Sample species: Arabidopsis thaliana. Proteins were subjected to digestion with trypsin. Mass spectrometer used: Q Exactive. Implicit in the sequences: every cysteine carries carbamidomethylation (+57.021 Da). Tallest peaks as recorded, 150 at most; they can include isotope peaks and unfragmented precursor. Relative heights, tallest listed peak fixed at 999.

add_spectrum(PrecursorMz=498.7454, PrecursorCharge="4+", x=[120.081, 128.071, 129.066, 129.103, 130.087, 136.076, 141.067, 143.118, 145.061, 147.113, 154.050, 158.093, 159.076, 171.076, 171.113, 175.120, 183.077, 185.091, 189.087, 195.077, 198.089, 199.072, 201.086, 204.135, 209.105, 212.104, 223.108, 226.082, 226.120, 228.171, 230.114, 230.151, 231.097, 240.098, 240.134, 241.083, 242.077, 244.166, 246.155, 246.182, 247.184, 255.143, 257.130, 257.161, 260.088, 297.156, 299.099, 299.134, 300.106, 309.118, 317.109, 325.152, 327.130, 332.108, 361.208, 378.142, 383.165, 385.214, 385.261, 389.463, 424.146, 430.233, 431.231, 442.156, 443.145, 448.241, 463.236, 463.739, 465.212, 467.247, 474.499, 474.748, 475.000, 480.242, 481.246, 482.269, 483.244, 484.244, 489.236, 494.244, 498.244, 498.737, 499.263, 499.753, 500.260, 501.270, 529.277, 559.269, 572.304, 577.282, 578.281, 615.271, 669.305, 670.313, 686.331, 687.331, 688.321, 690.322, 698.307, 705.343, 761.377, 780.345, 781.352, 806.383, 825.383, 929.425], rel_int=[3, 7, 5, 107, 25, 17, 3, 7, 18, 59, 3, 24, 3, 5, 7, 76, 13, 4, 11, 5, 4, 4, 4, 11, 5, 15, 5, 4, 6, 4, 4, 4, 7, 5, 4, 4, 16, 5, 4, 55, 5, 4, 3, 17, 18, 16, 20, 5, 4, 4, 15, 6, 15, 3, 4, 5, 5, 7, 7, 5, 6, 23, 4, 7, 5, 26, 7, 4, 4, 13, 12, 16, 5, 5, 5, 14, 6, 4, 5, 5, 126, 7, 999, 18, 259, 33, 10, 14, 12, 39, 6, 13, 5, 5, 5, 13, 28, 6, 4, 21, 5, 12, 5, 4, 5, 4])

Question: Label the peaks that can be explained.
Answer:
| m/z | ion |
|---|---|
| 147.113 | y1 |
| 246.182 | y2 |
| 361.208 | y3 |
| 448.241 | y4 |
| 577.282 | y5 |
| 705.343 | y6 |
| 806.383 | y7 |
| 230.151 | b2 |
| 430.233 | b4 |
| 501.270 | b5 |
| 572.304 | b6 |
| 529.277 | b10++ |
| 129.103 | y1-H2O |
| 130.087 | y1-NH3 |
| 228.171 | y2-H2O |
| 559.269 | y5-H2O |
| 687.331 | y6-H2O |
| 688.321 | y6-NH3 |
| 463.236 | b9-H2O++ |
| 494.244 | precursor-H2O++++ |
| 332.108 | int(ESD) |
| 247.184 | y2 M+1 |
| 463.739 | b9-H2O++ M+1 |
| 578.281 | y5 M+1 |

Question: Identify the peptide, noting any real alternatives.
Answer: KTEAAANKENETQESDVK (0.99)

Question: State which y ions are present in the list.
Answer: y1, y2, y3, y4, y5, y6 and y7.

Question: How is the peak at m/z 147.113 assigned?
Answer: m/z 147.113, ion y1, the last residue (K), charge 1+.

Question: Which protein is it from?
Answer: Methyl-CpG-binding domain-containing protein 10 (MBD10, Q9XI36), residues 327 to 344 (other genes whose proteins hold it: 2).